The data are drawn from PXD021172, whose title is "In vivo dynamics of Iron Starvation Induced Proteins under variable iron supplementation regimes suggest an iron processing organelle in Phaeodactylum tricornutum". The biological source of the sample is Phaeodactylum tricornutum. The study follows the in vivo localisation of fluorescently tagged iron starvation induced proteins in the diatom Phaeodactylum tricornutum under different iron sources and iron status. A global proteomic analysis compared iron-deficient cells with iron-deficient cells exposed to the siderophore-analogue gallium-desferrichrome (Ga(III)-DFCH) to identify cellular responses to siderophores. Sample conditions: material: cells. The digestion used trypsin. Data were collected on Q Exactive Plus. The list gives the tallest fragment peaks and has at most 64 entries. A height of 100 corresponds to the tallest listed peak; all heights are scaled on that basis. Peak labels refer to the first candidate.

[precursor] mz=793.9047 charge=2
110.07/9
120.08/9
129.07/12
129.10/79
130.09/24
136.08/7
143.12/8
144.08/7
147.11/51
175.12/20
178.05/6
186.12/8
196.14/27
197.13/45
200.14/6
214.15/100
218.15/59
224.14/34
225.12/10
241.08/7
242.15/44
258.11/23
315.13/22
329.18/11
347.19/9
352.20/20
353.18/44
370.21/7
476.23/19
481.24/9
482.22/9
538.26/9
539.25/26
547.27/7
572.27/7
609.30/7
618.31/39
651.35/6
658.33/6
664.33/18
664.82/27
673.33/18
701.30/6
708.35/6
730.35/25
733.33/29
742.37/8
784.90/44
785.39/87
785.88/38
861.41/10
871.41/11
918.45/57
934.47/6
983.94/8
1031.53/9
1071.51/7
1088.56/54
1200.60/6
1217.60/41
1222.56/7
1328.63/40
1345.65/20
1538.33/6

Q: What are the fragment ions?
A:
  147.11 y1
  218.15 y2
  347.19 y3
  476.23 y4
  547.27 y5
  618.31 y6
  733.33 y7
  918.45 y9
  1031.53 y10
  1088.56 y11
  1217.60 y12
  609.30 y12++
  1345.65 y13
  673.33 y13++
  242.15 b2
  370.21 b3
  129.10 y1-H2O
  130.09 y1-NH3
  200.14 y2-H2O
  329.18 y3-H2O
  1328.63 y13-NH3
  664.33 y13-H2O++
  664.82 y13-NH3++
  224.14 b2-H2O
  225.12 b2-NH3
  352.20 b3-H2O
  353.18 b3-NH3
  481.24 b4-H2O
  482.22 b4-NH3
  538.26 b5-H2O
  539.25 b5-NH3
  651.35 b6-H2O
  214.15 a2
  784.90 parent-H2O++
  785.39 parent-NH3++
  186.12 int(GK)
  258.11 int(QE)
  315.13 int(QEG)

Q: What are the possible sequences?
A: QIQEGLGKDAAEEAK
Probability correct: 0.99
Other contenders: -

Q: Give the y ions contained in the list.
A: y1, y2, y3, y4, y5, y6, y7, y9, y10, y11, y12 and y13.

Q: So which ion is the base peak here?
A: Ion a2 is the peak at m/z 214.15: the first 2 residues (QI), charge 1+, minus CO.